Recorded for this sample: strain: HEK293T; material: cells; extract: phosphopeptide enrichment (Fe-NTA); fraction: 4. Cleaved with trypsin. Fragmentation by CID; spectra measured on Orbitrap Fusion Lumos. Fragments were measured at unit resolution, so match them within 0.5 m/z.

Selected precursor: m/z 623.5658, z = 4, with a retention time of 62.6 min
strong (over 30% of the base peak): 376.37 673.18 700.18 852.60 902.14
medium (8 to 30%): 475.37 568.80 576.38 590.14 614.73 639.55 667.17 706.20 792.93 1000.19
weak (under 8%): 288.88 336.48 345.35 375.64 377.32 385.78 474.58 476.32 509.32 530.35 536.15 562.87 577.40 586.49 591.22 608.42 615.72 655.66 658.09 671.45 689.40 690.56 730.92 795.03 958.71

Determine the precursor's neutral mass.
Multiplying (m/z − 1.00728) by 4 gives a neutral mass of 2490.234 Da.

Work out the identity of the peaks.
376.37 [y1 +K[TMT6plex]], 475.37 [y2 +V], 576.38 [y3 +T], 345.35 [y4++ +L], 608.42 [b4], 730.92 [b11++], 795.03 [b12++ +Q], 852.60 [b13++ +D], 902.14 [b14++ +V], 671.45 [y4-H2O], 1000.19 [b16-H2O++], 377.32 [y1 isotope], 476.32 [y2 isotope], 577.40 [y3 isotope]

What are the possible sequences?
[TMT6plex]-AAHVPENS[Phospho]DTEQDVLTVK[TMT6plex]
Assignment confidence: 0.90
Also possible: [TMT6plex]-AAHVPENSDT[Phospho]EQDVLTVK[TMT6plex] (prob. 0.05)